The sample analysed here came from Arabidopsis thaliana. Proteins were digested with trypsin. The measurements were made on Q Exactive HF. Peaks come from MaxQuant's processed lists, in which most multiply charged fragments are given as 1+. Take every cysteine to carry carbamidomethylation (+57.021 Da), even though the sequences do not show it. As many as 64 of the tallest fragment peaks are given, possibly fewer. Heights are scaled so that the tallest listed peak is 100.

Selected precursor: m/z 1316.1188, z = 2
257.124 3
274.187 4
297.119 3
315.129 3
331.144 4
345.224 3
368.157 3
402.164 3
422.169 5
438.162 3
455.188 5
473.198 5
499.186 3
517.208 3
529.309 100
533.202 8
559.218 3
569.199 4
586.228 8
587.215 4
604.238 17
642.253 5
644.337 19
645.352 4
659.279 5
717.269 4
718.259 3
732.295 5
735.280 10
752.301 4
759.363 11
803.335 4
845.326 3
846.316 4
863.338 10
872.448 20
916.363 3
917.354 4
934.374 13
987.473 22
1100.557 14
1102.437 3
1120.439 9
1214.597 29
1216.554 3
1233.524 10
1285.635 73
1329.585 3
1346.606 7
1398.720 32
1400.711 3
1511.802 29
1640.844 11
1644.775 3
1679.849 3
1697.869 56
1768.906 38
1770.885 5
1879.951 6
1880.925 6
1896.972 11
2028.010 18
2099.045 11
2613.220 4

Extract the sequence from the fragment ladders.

The precursor at m/z 1316.1188, charge 2+, has a neutral mass of 2630.223 Da.

For the y series, read from the C-terminus and start from water plus a proton (19.018):
y2 274.187: +255.169 = a mass that would fit R + V
y3 345.224: +71.037 = A
y5 529.309: +184.085 = a mass that would fit P + S
y6 644.337: +115.028 = D
y7 759.363: +115.026 = D
y8 872.448: +113.085 = L/I
y9 987.473: +115.025 = D
y10 1100.557: +113.084 = L/I
y11 1214.597: +114.040 = N
y12 1285.635: +71.038 = A
y13 1398.720: +113.085 = L/I
y14 1511.802: +113.082 = L/I
y15 1640.844: +129.042 = E
y16 1697.869: +57.025 = G
y17 1768.906: +71.037 = A
y18 1896.972: +128.066 = Q
y19 2028.010: +131.038 = M
y20 2099.045: +71.035 = A
Last y ion to MH+: 532.19 = a gap, left open

b series from the N-terminal end, starting value H+ (1.007):
b? 533.202: +532.195 = a gap, left open
b? 604.238: +71.036 = A
b? 735.280: +131.042 = M
b? 863.338: +128.058 = Q
b? 934.374: +71.036 = A
b? 1120.439: +186.065 = a mass that would fit W, or A + D, or E + G
b? 1233.524: +113.085 = L/I
b? 1346.606: +113.082 = L/I
b? 1644.775: +298.169 = a gap, left open

What the steps support is [gap 532.195]AMQAGELLANLDLDD[gap 184.085]A[gap 255.169]; they leave the rest open. L stands for leucine or isoleucine, which have the same mass.

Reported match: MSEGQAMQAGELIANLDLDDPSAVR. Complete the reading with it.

MSEGQ weighs 532.195, for the gap of 532.195.
PS weighs 184.085, for the gap of 184.085.
VR weighs 255.170, for the gap of 255.169.
Calculated mass 2630.232 Da; observed 2630.223 Da.

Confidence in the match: near certain
Identified fragments: internal GQA = 257.124, y2 = 274.187, internal EGQ-H2O = 297.119, internal EGQ = 315.129, internal QAM = 331.144, y3 = 345.224, internal SEGQ = 402.164, y5 = 529.309, b5 = 533.202, b6-H2O = 586.228, b6-NH3 = 587.215, b6 = 604.238, y6 = 644.337, b7-H2O = 717.269, b7-NH3 = 718.259, b7 = 735.280, y7 = 759.363, b8-H2O = 845.326, b8-NH3 = 846.316, b8 = 863.338, y8 = 872.448, b9-H2O = 916.363, b9-NH3 = 917.354, b9 = 934.374, y9 = 987.473, y10 = 1100.557, b11-H2O = 1102.437, b11 = 1120.439, y11 = 1214.597, b12 = 1233.524, y12 = 1285.635, b13-NH3 = 1329.585, b13 = 1346.606, y13 = 1398.720, y14 = 1511.802, y15 = 1640.844, b16 = 1644.775, y16-H2O = 1679.849, y16 = 1697.869, y17 = 1768.906, y18-NH3 = 1879.951, y18 = 1896.972, y19 = 2028.010, y20 = 2099.045